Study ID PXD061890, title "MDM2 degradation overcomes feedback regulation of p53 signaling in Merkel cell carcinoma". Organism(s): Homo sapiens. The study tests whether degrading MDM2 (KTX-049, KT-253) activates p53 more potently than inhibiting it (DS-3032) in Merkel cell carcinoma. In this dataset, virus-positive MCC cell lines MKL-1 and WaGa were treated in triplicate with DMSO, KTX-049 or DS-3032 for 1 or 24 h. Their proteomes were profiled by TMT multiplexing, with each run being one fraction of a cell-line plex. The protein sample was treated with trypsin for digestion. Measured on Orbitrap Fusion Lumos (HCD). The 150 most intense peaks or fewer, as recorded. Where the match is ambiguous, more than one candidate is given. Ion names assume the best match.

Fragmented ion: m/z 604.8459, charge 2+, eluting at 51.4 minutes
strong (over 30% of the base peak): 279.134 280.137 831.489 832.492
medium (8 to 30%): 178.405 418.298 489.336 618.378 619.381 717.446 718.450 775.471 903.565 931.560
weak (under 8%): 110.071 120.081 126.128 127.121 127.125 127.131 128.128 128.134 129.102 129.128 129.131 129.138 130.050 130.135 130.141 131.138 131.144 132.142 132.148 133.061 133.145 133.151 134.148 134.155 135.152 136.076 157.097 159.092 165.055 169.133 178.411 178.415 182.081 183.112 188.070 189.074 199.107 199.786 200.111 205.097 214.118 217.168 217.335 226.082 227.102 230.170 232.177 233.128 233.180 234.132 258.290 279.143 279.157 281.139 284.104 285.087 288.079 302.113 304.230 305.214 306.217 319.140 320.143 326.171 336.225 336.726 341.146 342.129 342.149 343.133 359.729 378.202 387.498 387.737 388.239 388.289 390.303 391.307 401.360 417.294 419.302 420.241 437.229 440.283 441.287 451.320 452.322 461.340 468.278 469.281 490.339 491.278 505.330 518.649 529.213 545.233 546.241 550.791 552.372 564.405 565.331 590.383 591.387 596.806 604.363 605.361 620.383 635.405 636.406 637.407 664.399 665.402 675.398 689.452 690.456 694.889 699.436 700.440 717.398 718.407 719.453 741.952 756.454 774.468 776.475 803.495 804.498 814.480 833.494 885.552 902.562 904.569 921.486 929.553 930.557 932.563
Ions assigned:
* 279.134 = y2
* 280.137 = y2+i
* 831.489 = b6
* 618.378 = b3
* 418.298 = b1
* 619.381 = b3+i
* 489.336 = b2
* 717.446 = b4
* 774.468 = b5
* 902.562 = a7
* 419.302 = b1+i
* 390.303 = a1
* 133.145 = reporter
* 130.135 = reporter
* 129.131 = reporter
* 128.134 = reporter
* 129.138 = reporter
* 132.148 = reporter
* 930.557 = b7
* 130.141 = reporter
* 131.144 = reporter
* 128.128 = reporter
* 490.339 = b2+i
* 134.148 = reporter
* 132.142 = reporter
* 127.131 = reporter
* 127.125 = reporter
* 134.155 = reporter
* 305.214 = cleaved tag
* 133.151 = reporter
* 131.138 = reporter
* 135.152 = reporter
* 126.128 = reporter
* 590.383 = a3
* 591.387 = a3+i
* 689.452 = a4
* 391.307 = a1+i
* 690.456 = a4+i
* 803.495 = a6
* 182.081 = y1
* 281.139 = y2+2i
* 699.436 = b4-18
* 136.076 = Imm-Y
* 461.340 = a2
* 129.102 = int VG-28
* 620.383 = b3+2i
* 700.440 = b4-18+i
* 214.118 = int VGG
* 306.217 = cleaved tag+i
* 157.097 = int VG
* 129.128 = reporter
* 378.202 = y3
* 756.454 = b5-18
* 127.121 = reporter
Candidate peptides:
- [+304.2071]-IAEVGGVPY | 99%
Monoisotopic mass: 1207.6773 Da | Matched intensity: 66% | Protein match: Ester hydrolase C11orf54 (C11orf54, Q9H0W9) | Neutral mass: 1207.677 Da